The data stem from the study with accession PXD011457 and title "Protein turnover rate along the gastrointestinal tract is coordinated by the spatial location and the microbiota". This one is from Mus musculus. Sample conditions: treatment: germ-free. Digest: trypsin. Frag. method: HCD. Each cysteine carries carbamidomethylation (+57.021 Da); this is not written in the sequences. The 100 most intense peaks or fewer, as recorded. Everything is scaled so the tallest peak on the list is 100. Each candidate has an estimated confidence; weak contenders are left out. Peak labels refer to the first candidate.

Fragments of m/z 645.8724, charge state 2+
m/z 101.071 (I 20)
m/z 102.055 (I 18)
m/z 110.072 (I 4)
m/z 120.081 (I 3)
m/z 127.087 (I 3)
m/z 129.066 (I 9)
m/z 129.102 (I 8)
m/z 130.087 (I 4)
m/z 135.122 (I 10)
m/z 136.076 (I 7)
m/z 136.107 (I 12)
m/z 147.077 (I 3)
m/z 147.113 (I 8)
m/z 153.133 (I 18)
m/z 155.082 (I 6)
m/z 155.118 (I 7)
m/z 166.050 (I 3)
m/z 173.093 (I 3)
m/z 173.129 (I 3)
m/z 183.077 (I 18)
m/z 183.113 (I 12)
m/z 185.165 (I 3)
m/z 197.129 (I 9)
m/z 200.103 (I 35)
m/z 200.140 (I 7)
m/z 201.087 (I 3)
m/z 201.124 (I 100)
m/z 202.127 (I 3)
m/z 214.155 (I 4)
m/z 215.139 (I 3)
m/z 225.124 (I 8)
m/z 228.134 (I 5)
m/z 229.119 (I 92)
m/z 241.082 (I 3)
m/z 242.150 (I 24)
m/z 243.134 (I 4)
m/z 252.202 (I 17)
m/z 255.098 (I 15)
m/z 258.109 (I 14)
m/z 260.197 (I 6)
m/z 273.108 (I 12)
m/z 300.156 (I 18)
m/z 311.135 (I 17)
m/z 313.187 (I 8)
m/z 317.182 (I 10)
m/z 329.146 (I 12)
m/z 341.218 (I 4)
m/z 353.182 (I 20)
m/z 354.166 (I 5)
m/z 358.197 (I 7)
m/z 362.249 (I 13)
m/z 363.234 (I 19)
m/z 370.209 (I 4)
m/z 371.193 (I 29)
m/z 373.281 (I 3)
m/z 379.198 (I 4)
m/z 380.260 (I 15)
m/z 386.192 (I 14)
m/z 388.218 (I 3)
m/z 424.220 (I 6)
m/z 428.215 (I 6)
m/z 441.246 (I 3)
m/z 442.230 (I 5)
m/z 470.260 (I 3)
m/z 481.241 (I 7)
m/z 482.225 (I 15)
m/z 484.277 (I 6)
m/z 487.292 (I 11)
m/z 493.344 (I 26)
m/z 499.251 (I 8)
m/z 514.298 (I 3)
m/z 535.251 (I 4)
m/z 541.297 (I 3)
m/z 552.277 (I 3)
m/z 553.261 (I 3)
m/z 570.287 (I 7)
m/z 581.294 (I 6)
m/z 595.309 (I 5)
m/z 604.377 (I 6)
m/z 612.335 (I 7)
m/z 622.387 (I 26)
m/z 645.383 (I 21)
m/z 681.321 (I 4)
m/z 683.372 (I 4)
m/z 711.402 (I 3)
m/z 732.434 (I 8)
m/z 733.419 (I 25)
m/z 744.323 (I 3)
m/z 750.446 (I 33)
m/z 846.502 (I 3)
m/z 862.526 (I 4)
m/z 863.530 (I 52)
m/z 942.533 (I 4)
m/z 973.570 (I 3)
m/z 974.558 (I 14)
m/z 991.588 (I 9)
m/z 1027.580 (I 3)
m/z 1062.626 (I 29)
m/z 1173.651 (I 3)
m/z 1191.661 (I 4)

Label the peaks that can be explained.
153.133: y1 +K[Label:13C(6)]
252.202: y2 +V
380.260: y3 +Q
493.344: y4 +L
622.387: y5 +E
750.446: y6 +Q
863.530: y7 +L
991.588: y8 +Q
1062.626: y9 +A
1191.661: y10 +E
229.119: b2 +VE
300.156: b3 +A
428.215: b4 +Q
541.297: b5 +L
135.122: y1-H2O
136.107: y1-NH3
362.249: y3-H2O
363.234: y3-NH3
604.377: y5-H2O
732.434: y6-H2O
733.419: y6-NH3
846.502: y7-NH3
973.570: y8-H2O
974.558: y8-NH3
487.292: y8-H2O²⁺
1173.651: y10-H2O
201.124: a2
173.093: internal EA-CO
183.077: internal EA-H2O
200.103: internal AQ
200.140: internal QV-CO
201.087: internal EA
214.155: internal QL-CO
215.139: internal EL-CO
225.124: internal EL-H2O
228.134: internal QV
242.150: internal QL
243.134: internal EL
258.109: internal QE
311.135: internal EAQ-H2O
313.187: internal AQL
329.146: internal EAQ
341.218: internal LQV
353.182: internal LQE-H2O
370.209: internal QLQ
371.193: internal LQE
441.246: internal AQLQ
442.230: internal EAQL
470.260: internal ELQV
484.277: internal LQEL
499.251: internal QLQE
101.071: imm Q
102.055: imm E
202.127: a2 M+1

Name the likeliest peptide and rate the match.
VEAQLQELQVK[Label:13C(6)]
Estimated confidence: almost certain
Close rivals: none found

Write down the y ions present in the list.
y1, y2, y3, y4, y5, y6, y7, y8, y9 and y10.